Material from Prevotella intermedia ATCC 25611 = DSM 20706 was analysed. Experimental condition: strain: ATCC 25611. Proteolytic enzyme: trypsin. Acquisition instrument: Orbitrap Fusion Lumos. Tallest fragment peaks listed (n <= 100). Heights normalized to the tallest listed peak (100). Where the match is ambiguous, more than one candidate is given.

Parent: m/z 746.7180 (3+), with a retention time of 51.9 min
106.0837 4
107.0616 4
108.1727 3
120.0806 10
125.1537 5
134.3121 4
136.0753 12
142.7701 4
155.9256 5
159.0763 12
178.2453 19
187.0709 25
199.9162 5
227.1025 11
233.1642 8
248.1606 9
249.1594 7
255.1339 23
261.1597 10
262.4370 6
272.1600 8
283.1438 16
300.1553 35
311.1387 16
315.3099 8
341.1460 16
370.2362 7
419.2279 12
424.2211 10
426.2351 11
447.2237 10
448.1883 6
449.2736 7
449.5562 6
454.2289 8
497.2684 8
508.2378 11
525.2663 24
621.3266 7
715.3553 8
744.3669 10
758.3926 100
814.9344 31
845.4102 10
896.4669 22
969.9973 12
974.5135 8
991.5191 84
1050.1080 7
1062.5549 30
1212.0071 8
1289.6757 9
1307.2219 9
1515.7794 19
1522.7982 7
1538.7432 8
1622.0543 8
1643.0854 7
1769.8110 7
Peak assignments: y2 = 248.16 | y9 = 991.52 | y10 = 1062.55 | y12 = 1289.68 | y14 = 1515.78 | y14++ = 758.39 | y15++ = 814.93 | y16++ = 896.47 | y17++ = 970.00 | b2 = 187.07 | b3 = 300.16 | b4 = 447.22 | a2 = 159.08 | a3 = 272.16 | a4 = 419.23 | int PE = 227.10 | int LF-CO = 233.16 | int LF = 261.16 | int FY-CO = 283.14 | int FY = 311.14 | int PEN = 341.15 | int LFY = 424.22 | int LPEN = 454.23 | int PENLA = 525.27 | immonium F = 120.08 | immonium Y = 136.08
Top candidate: N[Deamidated]ALFYLPENLAPAKDNFATK [85%]
Precursor mass error: -2.1 ppm; Intensity explained: 69%; Backbone bonds with an ion: 9 of 19